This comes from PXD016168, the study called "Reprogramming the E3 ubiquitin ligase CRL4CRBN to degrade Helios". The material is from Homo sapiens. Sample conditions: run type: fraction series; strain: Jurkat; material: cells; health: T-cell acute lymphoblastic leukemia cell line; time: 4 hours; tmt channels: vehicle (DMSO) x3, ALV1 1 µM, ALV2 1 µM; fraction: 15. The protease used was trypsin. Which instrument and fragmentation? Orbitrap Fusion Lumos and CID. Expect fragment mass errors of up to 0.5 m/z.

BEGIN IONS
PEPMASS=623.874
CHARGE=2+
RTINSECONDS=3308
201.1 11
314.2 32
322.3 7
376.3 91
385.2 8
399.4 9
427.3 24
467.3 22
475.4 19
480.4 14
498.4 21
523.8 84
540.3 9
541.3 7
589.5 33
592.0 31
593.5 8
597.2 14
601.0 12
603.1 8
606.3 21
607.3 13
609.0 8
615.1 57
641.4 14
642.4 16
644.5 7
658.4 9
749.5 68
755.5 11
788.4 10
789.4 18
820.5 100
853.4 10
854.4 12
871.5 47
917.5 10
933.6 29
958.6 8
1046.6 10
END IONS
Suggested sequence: TVLIAC[Carbamidomethyl]NVK[TMT6plex] (very strong, 99%)
Calculated monoisotopic mass: 1245.7318 Da; From protein: DNA replication licensing factor MCM3 (MCM3, P25205); Species: Homo sapiens; Measured neutral mass: 1245.733 Da; Stretches of unproven order: T1-V2
Peak annotations: 201.1 is b2; 314.2 is b3; 376.3 is y1; 399.4 is a4; 427.3 is b4; 467.3 is y6^2; 475.4 is y2; 480.4 is b5-H2O; 498.4 is b5; 523.8 is y7^2; 589.5 is y3; 615.1 is precursor-H2O^2; 658.4 is b6; 749.5 is y4; 755.5 is b7-NH3; 820.5 is y5; 853.4 is b8-H2O; 854.4 is b8-NH3; 871.5 is b8; 933.6 is y6; 1046.6 is y7